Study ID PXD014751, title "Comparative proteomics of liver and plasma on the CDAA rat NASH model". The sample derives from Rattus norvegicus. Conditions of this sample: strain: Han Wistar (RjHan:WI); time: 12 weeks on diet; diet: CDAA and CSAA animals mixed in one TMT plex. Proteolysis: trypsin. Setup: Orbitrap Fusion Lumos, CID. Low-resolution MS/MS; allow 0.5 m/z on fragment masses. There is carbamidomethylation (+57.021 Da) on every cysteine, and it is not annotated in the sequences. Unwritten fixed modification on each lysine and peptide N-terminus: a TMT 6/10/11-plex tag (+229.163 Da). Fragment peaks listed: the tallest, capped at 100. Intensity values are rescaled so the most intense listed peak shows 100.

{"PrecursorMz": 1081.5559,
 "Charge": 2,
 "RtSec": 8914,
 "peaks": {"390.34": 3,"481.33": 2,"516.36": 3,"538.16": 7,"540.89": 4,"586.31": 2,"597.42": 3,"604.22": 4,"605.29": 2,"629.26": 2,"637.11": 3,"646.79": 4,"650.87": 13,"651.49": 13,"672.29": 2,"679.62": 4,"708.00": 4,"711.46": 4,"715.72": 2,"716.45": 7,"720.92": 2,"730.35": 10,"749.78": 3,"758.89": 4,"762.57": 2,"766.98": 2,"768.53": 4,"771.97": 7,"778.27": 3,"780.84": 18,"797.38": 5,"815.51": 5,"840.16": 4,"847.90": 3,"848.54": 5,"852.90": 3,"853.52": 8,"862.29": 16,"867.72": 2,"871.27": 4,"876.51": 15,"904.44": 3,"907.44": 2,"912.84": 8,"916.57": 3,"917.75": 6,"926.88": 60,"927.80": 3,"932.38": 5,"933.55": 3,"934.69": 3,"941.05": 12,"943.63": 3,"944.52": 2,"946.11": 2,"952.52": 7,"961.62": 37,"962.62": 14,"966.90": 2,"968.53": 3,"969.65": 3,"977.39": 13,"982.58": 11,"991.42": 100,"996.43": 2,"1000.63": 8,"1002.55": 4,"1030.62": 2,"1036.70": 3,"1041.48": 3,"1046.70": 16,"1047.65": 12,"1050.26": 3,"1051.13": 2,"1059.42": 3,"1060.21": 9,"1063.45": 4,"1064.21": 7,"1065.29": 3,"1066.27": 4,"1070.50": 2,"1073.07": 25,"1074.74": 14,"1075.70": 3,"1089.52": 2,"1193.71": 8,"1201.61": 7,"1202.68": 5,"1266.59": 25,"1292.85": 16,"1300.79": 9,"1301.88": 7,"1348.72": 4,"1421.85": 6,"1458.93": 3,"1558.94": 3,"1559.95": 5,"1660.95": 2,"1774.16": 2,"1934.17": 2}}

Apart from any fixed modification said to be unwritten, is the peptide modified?
No, none.

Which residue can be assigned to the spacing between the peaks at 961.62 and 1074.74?
The match is leucine or isoleucine (L/I): gap 113.12, residue mass 113.08.

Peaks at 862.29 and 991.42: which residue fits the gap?
The gap is 129.13, which matches glutamate (E), residue mass 129.04.

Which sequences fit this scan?
CLTKLPEGTTYEEY [0.99]

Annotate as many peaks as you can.
y7 (862.29), y8 (991.42), y10 (1201.61), y11 (1558.94), b1 (390.34), b4 (961.62), b5 (1074.74), b7 (1300.79), b7++ (650.87), b9 (1458.93), b10 (1559.95), b12++ (926.88), y9-H2O (1070.50), b3-H2O (586.31), b4-H2O (943.63), a5 (1046.70), b4 M+1 (962.62), b5 M+1 (1075.70), y10 M+1 (1202.68), b7 M+1 (1301.88)

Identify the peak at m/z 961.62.
m/z 961.62 is b4: the first 4 residues (CLTK), charge 1+.

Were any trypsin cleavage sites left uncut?
Missed sites: 1, after K4.

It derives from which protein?
Serotransferrin (Tf, P12346), residues 656 to 669; the same sequence is also encoded elsewhere (other genes: 1).